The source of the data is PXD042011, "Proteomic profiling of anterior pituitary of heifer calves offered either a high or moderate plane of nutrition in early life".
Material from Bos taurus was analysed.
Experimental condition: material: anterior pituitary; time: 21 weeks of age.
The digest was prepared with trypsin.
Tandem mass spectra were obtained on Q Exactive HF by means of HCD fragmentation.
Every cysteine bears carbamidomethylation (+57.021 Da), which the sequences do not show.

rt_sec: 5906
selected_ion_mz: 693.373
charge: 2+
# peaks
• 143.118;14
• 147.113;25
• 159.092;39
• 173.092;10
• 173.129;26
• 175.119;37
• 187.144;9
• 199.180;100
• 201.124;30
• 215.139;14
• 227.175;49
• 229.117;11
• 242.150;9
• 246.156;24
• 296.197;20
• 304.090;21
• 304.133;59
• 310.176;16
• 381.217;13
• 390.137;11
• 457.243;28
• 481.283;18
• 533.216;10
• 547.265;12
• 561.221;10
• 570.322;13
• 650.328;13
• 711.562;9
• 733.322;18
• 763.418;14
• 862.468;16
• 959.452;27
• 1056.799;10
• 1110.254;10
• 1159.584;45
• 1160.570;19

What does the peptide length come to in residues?
11 residues.

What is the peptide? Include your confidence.
LLSIEEMLFYK, almost certain, 99%

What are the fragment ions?
a2 199.180; b2 227.175; y3 457.243; y7 959.452; y1 147.113; b3-18 296.197; y2 310.176; y4 570.322

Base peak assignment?
The peak at m/z 199.180 belongs to a2, i.e. the first 2 residues (LL), charge 1+, minus CO.